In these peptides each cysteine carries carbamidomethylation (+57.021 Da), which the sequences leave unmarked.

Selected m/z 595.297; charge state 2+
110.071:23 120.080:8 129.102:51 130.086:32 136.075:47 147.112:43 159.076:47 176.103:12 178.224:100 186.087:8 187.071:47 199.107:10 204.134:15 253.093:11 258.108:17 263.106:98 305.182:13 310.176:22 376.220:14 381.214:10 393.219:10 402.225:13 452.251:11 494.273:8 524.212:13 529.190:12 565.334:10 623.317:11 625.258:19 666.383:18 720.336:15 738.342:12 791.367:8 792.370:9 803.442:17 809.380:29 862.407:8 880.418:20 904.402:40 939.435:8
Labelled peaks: 147.112 = y1+ +K | 310.176 = y2+ +Y | 381.214 = y3+ +A | 452.251 = y4+ +A | 565.334 = y5+ +L | 666.383 = y6+ +T | 803.442 = y7+ +H | 402.225 = y7++ | 187.071 = b2+ +DA | 258.108 = b3+ +A | 524.212 = b5+ +EH | 625.258 = b6+ +T | 738.342 = b7+ +L | 809.380 = b8+ +A | 880.418 = b9+ +A | 129.102 = y1-H2O+ | 130.086 = y1-NH3+ | 393.219 = y7-H2O++ | 720.336 = b7-H2O+ | 791.367 = b8-H2O+ | 862.407 = b9-H2O+ | 159.076 = a2+ | 110.071 = Imm-H | 136.075 = Imm-Y
Suggested sequence: DAAEHTLAAYK - 99%
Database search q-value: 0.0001
Observed mass: 1188.579 Da
Order not fixed by the main ion series: D1-A2

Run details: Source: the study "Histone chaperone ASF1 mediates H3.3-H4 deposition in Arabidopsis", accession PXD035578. Derived from Arabidopsis thaliana. Sample conditions: strain: Col-0; method: IP-MS, 140 min gradient, Orbitrap. The peptides result from digestion with trypsin. Precursor fragmentation: HCD.